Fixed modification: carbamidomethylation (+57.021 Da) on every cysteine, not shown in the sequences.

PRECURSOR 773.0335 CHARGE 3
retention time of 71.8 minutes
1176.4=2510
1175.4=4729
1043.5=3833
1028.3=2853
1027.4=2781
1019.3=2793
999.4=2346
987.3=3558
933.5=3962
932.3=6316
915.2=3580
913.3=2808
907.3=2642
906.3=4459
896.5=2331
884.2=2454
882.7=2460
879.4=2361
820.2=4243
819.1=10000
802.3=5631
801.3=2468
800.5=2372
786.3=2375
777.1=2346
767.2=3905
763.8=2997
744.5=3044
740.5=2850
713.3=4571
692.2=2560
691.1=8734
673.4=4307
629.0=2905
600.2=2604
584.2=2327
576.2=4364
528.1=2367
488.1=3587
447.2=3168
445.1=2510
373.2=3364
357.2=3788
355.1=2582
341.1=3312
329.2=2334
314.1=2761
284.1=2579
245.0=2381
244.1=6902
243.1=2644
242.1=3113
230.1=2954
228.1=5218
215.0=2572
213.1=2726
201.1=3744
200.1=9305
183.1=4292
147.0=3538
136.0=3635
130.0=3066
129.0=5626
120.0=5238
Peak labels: 147.0 y(1)+ | 447.2 y(4)+ | 576.2 y(5)+ | 691.1 y(6)+ | 819.1 y(7)+ | 932.3 y(8)+ | 1175.4 y(10)+ | 228.1 b(2)+ | 357.2 b(3)+ | 600.2 b(5)+ | 713.3 b(6)+ | 913.3 b(8)+ | 629.0 b(11)++ | 129.0 y(1)-H2O+ | 801.3 y(7)-H2O+ | 200.1 a(2)+ or y(2)-H2O+ | 329.2 a(3)+ or y(3)-NH3+ | 692.2 y(6)+ iso1 | 820.2 y(7)+ iso1 | 933.5 y(8)+ iso1 | 1176.4 y(10)+ iso1
Shortlist:
- NLEDQLAETQDQLQDETQAK	almost certain
Mods: none | Calculated mass: 2316.0717 Da | Share of listed intensity explained: 41% | Bonds covered: 13 of 19 | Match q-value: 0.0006 | From protein: Uncharacterized protein (A0A913XA20) | Position in protein: 1308-1327 | Protein's organism: Exaiptasia diaphana | Measured neutral mass: 2316.079 Da

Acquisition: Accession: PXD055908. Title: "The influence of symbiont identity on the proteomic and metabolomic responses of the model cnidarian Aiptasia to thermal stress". The sample analysed here came from Exaiptasia diaphana. Sample conditions: material: host tissue fraction (symbionts removed). Protease used: trypsin. The measurements used Orbitrap Fusion Lumos as the mass spectrometer and HCD for fragmentation. Fragment masses are of low resolution, good to about 0.5 m/z.